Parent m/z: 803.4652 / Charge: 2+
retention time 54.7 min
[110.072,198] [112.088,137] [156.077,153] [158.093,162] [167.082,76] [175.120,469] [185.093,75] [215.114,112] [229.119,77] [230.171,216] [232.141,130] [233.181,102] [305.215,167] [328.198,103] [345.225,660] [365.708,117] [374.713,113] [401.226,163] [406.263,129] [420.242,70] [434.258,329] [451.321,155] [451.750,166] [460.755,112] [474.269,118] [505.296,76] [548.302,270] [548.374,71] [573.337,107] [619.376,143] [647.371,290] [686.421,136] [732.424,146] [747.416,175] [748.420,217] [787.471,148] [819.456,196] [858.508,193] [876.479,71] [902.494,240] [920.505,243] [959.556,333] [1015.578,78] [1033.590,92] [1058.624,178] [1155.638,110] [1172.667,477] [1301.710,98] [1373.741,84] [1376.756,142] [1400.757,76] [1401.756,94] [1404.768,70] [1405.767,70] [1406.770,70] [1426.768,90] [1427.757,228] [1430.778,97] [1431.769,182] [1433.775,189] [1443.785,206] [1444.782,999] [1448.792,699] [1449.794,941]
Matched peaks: 175.12 is y1, 232.14 is y2, 345.23 is y3, 474.27 is y4, 573.34 is y5, 686.42 is y6, 787.47 is y7, 858.51 is y8, 959.56 is y9, 1058.62 is y10, 1172.67 is y11, 434.26 is b1, 548.30 is b2, 647.37 is b3, 748.42 is b4, 819.46 is b5, 920.51 is b6, 1033.59 is b7, 158.09 is y1-NH3, 215.11 is y2-NH3, 328.20 is y3-NH3, 1155.64 is y11-NH3, 902.49 is b6-H2O, 1015.58 is b7-H2O, 406.26 is a1, 619.38 is a3, 229.12 is internal VE, 112.09 is immonium R-NH3, 305.22 is intact tag
Shortlist:
1) [TMTpro]-ENVTATLVELGR - near certain, 99%
Molecular formula: C63[13C]7H121N17[15N]2O23 | Monoisotopic mass: 1604.9058 Da | Intensity explained: 48% | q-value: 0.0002 | Neutral mass: 1604.916 Da | Stretches of unproven order: none

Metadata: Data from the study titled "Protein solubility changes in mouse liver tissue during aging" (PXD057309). The sample was obtained from Mus musculus. Proteins were proteolysed with trypsin. Recorded with HCD fragmentation (instrument: Orbitrap Exploris 480).